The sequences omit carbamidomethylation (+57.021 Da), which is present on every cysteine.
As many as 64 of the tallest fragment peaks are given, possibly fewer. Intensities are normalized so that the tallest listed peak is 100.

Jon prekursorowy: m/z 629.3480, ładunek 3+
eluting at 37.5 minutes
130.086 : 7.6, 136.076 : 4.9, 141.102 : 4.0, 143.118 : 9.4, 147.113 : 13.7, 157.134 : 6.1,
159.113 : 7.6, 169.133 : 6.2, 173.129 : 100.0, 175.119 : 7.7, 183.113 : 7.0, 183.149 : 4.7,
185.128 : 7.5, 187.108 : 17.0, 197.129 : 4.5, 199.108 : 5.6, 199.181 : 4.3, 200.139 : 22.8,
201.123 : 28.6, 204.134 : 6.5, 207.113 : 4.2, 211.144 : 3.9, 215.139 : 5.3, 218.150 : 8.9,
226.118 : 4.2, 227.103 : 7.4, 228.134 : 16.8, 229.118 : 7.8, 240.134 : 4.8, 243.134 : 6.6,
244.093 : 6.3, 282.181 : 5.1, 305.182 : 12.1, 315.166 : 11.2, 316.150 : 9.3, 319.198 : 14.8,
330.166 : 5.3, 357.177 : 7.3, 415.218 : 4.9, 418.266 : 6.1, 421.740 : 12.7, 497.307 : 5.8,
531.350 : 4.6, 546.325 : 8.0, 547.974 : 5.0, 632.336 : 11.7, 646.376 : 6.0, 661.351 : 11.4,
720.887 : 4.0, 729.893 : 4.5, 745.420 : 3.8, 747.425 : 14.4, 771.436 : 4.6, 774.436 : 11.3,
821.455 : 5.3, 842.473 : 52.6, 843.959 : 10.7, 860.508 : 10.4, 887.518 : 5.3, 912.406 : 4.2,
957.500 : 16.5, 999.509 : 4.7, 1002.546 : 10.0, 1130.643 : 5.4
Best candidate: SINLEAQKDILDNITAK, 99%
PTMs: none; Calculated monoisotopic mass: 1885.0157 Da; Explained intensity: 43%; Bond coverage: 12 of 16; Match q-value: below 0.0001; Taxon: Aliivibrio salmonicida; Precursor neutral mass: 1885.022 Da
Ion assignments: y(1)-NH3+ at 130.086, y(1)+ at 147.113, a(2)+ at 173.129, b(2)-H2O+ at 183.113, y(2)-H2O+ at 200.139, b(2)+ at 201.123, y(2)+ at 218.150, b(3)+ at 315.166, y(3)+ at 319.198, internal NLE at 357.177, y(5)+ at 546.325, y(6)+ at 661.351, y(13)-H2O++ at 720.887, y(13)++ at 729.893, y(7)+ at 774.436, y(8)+ at 887.518, b(9)+ at 999.509, y(9)+ at 1002.546, y(10)+ at 1130.643

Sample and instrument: The sample material stems from Aliivibrio salmonicida LFI1238. The sample: strain: LFI1238; medium: minimal medium with 1% beta-chitin as sole carbon source; time: mid-exponential phase. Proteolysis: trypsin. Tandem mass spectra were obtained on Q Exactive by means of HCD fragmentation.